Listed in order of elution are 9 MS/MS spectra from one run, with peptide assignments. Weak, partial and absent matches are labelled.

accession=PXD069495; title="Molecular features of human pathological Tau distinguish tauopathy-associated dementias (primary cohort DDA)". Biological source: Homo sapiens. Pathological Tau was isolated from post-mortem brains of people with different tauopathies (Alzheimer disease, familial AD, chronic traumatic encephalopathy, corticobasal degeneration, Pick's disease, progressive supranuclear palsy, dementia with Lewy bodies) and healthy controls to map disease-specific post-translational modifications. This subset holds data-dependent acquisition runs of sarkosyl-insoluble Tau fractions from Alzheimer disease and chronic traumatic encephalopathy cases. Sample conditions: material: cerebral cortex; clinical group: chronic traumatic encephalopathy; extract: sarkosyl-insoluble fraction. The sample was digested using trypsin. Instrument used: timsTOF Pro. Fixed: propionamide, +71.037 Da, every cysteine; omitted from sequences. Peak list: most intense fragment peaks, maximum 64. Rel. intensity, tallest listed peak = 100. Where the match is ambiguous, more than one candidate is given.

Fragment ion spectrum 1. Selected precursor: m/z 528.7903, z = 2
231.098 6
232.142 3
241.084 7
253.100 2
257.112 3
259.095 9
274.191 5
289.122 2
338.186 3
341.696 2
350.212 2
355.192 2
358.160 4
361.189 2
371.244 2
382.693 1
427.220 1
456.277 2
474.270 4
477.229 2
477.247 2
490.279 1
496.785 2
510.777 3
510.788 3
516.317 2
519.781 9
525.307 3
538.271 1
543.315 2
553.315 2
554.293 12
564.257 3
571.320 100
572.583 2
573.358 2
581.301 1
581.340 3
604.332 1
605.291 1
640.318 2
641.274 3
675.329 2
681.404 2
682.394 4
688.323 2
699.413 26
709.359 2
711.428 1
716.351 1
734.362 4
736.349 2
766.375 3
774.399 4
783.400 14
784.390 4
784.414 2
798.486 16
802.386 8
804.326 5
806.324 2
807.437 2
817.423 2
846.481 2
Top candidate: EEVKPLEGR
Assignment confidence: 99%
Explained peaks: 232.142 y2; 361.189 y3; 474.270 y4; 571.320 y5; 699.413 y6; 350.212 y6++; 798.486 y7; 259.095 b2; 358.160 b3; 553.315 y5-H2O; 554.293 y5-NH3; 681.404 y6-H2O; 682.394 y6-NH3; 341.696 y6-NH3++; 241.084 b2-H2O; 807.437 b7-H2O; 231.098 a2; 519.781 p-H2O++

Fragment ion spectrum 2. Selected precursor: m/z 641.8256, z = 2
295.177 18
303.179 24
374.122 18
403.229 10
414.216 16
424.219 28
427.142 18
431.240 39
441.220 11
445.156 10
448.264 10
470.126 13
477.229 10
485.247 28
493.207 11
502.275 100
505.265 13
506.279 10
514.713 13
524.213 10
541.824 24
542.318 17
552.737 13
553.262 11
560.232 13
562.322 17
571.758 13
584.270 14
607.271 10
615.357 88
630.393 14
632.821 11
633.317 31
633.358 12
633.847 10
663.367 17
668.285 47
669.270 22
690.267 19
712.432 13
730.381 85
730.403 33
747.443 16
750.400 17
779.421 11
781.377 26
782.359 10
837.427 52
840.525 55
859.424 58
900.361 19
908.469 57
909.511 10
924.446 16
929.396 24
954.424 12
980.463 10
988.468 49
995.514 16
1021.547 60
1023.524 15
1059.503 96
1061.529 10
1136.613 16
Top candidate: unidentified

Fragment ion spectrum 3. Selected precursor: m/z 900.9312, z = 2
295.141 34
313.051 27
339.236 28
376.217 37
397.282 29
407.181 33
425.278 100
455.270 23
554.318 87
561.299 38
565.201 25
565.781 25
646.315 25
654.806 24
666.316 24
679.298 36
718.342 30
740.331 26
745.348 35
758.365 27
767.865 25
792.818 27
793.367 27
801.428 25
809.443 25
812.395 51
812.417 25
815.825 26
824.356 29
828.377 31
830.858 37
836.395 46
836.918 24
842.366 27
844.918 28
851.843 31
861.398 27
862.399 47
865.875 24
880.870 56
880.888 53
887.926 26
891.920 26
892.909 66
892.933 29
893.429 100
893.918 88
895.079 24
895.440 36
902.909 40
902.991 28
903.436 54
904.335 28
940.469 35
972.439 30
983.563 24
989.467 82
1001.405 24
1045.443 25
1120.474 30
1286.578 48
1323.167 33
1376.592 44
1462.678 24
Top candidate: TPIIEEEQN[Deamidated]NAANTQK
Assignment confidence: 30%
Also possible: TPIIEEEQNN[Deamidated]AANTQK - 25%; TPIIEEEQNNAAN[Deamidated]TQK - 5%
Same sequence; the site is what is uncertain.
Explained peaks (best match): 376.217 y3; 561.299 y5; 861.398 y8; 989.467 y9; 1376.592 y12; 745.348 y13++; 425.278 b4; 554.318 b5; 812.395 b7; 940.469 b8; 972.439 y9-NH3; 793.367 y14-NH3++; 397.282 a4; 891.920 p-H2O++

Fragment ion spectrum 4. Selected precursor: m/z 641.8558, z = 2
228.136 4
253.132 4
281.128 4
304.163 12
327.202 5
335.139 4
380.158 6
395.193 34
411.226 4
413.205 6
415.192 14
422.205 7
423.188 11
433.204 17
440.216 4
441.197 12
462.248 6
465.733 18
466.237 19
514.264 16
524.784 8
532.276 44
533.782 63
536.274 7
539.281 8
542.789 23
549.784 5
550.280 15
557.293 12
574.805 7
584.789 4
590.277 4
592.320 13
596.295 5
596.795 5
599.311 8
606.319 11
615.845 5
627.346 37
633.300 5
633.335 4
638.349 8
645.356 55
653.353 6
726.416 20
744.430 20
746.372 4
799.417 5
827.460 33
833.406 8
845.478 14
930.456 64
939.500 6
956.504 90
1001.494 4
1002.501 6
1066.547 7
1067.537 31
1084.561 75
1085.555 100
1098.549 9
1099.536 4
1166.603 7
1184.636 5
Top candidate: VVQET[Dehydrated]VLVEER
Assignment confidence: 25%
Also possible: VVQE[Dehydrated]TVLVEER - 20%; VVQETVLVE[Dehydrated]ER - 15%
Same sequence; the site is what is uncertain.
Explained peaks (best match): 304.163 y2; 433.204 y3; 532.276 y4; 645.356 y5; 744.430 y6; 827.460 y7; 956.504 y8; 1084.561 y9; 542.789 y9++; 592.320 y10++; 327.202 b3; 539.281 b5; 638.349 b6; 415.192 y3-H2O; 514.264 y4-H2O; 627.346 y5-H2O; 726.416 y6-H2O; 1066.547 y9-H2O; 1067.537 y9-NH3; 533.782 y9-H2O++; 1166.603 y10-NH3; 633.335 p-NH3++; 228.136 VQ internal; 440.216 VQET[Dehydrated] internal; 1085.555 y9 isotope

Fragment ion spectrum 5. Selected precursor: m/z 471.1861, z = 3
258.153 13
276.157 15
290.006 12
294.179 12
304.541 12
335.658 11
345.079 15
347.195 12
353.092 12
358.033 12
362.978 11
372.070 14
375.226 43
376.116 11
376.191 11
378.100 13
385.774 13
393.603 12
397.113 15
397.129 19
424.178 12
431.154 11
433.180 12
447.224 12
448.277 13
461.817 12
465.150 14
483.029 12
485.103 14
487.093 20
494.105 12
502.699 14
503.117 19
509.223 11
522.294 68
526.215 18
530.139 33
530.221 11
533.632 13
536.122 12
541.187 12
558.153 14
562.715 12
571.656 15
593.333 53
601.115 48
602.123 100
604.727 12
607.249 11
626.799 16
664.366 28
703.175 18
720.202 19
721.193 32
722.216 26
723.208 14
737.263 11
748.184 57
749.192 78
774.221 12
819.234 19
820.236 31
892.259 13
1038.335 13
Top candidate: AVM[Oxidation]DDFAAFVEK, carrying an iron(III) ion in place of three protons (+52.911 Da) at an undetermined site
Assignment confidence: 90%
Explained peaks: 276.157 y2; 375.226 y3; 522.294 y4; 593.333 y5; 664.366 y6; 433.180 b4; 601.115 b5; 748.184 b6; 819.234 b7; 376.191 FVE internal; 447.224 AFVE internal

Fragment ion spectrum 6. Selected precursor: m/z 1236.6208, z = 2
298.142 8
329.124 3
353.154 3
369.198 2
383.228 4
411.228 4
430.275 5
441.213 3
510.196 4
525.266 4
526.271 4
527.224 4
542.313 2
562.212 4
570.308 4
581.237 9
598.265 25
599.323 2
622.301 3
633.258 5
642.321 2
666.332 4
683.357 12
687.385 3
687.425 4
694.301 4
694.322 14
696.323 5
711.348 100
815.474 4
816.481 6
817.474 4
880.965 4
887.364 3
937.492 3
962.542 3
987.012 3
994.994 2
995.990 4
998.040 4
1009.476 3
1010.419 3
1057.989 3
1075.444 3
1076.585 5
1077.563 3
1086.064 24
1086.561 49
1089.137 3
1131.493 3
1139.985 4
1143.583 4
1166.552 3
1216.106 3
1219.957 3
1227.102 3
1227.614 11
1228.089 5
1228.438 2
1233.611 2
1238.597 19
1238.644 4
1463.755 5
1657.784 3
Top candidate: WNPEALPSNTGEVNFQSGIIAAR at M+1
Assignment confidence: 75%
Also possible: WNPEALPSNTGEVN[Deamidated]FQSGIIAAR - 10%
The extra dalton could be deamidation or an isotope peak.
Explained peaks (best match): 430.275 y4; 687.425 y7; 815.474 y8; 962.542 y9; 1076.585 y10; 880.965 y17++; 937.492 y18++; 1086.064 y21++; 527.224 b4; 598.265 b5; 711.348 b6; 1009.476 b9; 1077.563 y21-NH3++; 510.196 b4-NH3; 581.237 b5-NH3; 694.322 b6-NH3; 683.357 a6; 1227.102 p-H2O++; 1227.614 p-NH3++; 298.142 PEA internal; 411.228 PEAL internal; 816.481 y8 isotope; 1086.561 y21++ isotope

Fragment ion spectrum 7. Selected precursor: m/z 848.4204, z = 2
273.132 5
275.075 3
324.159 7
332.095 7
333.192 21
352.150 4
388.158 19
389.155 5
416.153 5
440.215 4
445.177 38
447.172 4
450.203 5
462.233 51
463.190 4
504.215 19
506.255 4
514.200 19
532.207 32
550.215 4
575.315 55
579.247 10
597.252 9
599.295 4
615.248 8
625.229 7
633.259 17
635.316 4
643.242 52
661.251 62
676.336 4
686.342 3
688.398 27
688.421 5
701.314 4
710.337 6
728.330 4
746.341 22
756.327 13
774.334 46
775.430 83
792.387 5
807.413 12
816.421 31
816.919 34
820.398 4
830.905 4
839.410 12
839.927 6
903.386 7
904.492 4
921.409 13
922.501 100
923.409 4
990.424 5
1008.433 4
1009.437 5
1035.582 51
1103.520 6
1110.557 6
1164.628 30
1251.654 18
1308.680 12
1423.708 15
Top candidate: [Formyl]-LMDGSEIFSLLESAR
Assignment confidence: 85%
Explained peaks: 333.192 y3; 462.233 y4; 575.315 y5; 688.398 y6; 775.430 y7; 922.501 y8; 1035.582 y9; 1164.628 y10; 1251.654 y11; 1308.680 y12; 1423.708 y13; 273.132 b2; 388.158 b3; 445.177 b4; 532.207 b5; 661.251 b6; 774.334 b7; 921.409 b8; 1008.433 b9; 904.492 y8-H2O; 514.200 b5-H2O; 643.242 b6-H2O; 756.327 b7-H2O; 903.386 b8-H2O; 990.424 b9-H2O; 1103.520 b10-H2O; 504.215 a5; 633.259 a6; 746.341 a7; 839.410 p-H2O++

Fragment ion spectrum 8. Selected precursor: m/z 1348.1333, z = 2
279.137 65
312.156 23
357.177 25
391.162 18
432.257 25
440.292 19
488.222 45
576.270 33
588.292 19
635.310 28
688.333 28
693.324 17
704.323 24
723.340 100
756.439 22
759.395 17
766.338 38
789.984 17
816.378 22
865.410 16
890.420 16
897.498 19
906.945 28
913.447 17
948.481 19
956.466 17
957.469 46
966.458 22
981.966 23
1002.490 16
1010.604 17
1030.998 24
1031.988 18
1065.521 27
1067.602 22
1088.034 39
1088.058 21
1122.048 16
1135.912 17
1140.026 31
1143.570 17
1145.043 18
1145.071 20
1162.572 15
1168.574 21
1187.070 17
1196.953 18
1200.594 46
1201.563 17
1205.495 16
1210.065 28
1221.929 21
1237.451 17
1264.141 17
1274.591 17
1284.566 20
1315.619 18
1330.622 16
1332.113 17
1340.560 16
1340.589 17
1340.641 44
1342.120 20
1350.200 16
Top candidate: FPSEYVPTVFDNYAVTVMIGGEPY
Assignment confidence: 90%
Explained peaks: 279.137 y2; 635.310 y6; 766.338 y7; 865.410 y8; 966.458 y9; 1065.521 y10; 723.340 b6; 1002.490 b9-H2O; 357.177 IGGE internal

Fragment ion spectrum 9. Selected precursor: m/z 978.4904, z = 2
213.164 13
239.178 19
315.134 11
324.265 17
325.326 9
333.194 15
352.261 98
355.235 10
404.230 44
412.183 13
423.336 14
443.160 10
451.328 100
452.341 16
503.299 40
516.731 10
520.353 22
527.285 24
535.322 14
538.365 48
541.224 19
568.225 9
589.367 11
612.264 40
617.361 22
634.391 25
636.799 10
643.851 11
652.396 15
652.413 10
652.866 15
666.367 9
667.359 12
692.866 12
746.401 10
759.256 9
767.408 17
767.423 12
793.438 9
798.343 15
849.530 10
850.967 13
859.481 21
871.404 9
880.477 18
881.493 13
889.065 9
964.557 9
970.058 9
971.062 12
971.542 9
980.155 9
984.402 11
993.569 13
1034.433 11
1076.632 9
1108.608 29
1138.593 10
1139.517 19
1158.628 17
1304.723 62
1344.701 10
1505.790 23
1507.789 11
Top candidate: DS[Dehydrated]LNEAWADLLELLDTR
Assignment confidence: 20%
Also possible: D[Dehydrated]SLNEAWADLLELLDTR - 15%
Same sequence; the site is what is uncertain.
Explained peaks (best match): 617.361 y5; 746.401 y6; 859.481 y7; 1158.628 y10; 1344.701 y11; 412.183 b4; 541.224 b5; 612.264 b6; 798.343 b7; 984.402 b9